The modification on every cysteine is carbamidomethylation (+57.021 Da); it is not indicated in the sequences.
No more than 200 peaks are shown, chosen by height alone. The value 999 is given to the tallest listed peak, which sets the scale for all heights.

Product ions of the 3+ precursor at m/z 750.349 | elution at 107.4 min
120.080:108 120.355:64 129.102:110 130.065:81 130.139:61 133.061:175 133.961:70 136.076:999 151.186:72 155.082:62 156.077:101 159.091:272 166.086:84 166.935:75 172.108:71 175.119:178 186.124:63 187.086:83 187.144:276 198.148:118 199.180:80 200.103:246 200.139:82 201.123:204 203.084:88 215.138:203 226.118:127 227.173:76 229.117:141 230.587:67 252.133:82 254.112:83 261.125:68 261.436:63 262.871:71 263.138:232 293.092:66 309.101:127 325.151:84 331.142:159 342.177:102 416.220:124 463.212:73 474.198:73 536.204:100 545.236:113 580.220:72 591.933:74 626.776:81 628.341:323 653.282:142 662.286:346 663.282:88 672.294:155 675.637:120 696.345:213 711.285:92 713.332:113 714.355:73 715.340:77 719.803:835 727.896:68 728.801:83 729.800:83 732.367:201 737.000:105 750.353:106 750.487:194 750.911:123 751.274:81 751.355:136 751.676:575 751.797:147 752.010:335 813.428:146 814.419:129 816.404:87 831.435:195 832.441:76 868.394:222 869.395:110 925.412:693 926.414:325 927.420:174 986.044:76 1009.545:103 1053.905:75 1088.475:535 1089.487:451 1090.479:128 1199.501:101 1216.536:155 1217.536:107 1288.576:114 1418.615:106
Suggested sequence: QAAAYGLGVMAQYGGDNYRPF (confidence 99%)
Molecular formula: C101H145N27O30S
Calculated mass: 2248.0371 Da
Bonds covered: 11 of 20
Source protein: Importin-5 (IPO5, O00410)
Protein positions: 923-943
Species: Homo sapiens
Observed mass: 2248.025 Da
Cleavage: one end was not made by the enzyme
Order taken from the database: Q1-A2, Y5-G8, M10-A11, G15-D16, N17-R19
Peak assignments:
- 136.076: Imm-Y
- 925.412: y_8
- 1088.475: y_9
- 1089.487: y_9 13C
- 926.414: y_8 13C
- 200.103: b_2
- 263.138: y_2
- 868.394: y_7
- 696.345: y_5
- 732.367: b_8
- 831.435: b_9
- 927.420: y_8 13C2
- 331.142: internal MAQ
- 1216.536: y_10
- 813.428: b_9-H2O
- 545.236: b_6-NH3
- 869.395: y_7 13C
- 120.080: Imm-F
- 1217.536: y_10 13C
- 1418.615: y_12
- 750.353: precursor+++
- 342.177: b_4
- 1199.501: y_10-NH3
- 203.084: internal MA
- 166.086: y_1
- 325.151: b_4-NH3
- 254.112: b_3-NH3
- 715.340: b_8-NH3
- 832.441: b_9 13C
- 463.212: y_8++
- 714.355: b_8-H2O
- 172.108: a_2

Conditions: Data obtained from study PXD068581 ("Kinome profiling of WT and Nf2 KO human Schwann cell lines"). Species: Homo sapiens. Protein cleavage by trypsin. The instrument in this experiment was Q Exactive HF; ions were fragmented by HCD.